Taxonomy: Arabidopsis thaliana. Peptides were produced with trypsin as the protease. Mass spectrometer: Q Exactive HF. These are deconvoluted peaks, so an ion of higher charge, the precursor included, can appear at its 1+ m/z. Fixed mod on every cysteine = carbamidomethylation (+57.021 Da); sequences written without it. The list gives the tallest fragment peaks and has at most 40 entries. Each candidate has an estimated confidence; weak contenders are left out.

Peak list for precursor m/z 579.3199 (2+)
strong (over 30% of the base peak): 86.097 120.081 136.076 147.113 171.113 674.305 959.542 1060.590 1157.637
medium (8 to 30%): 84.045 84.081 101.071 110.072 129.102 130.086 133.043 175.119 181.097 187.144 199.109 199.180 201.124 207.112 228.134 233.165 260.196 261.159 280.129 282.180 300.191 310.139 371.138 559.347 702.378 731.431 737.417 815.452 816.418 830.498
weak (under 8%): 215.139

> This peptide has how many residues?
11 residues in total.

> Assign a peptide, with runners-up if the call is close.
PTEGTLGELLK
Certainty: high, 99%
Lower-ranked matches: nothing close

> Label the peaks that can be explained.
[(84.045, "immonium E-H2O"), (84.081, "immonium K-NH3"), (86.097, "immonium L/I"), (129.102, "y1-H2O"), (130.086, "y1-NH3"), (147.113, "y1"), (171.113, "a2"), (181.097, "b2-H2O"), (199.109, "b2"), (260.196, "y2"), (310.139, "b3-H2O"), (559.347, "y5"), (830.498, "y8"), (959.542, "y9"), (1060.590, "y10"), (1157.637, "prec")]

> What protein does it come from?
Phospholipase D gamma 1 (PLDGAMMA1, Q9T053), residues 284 to 294 (other genes whose proteins hold it: 8).

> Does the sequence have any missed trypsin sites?
Zero missed sites.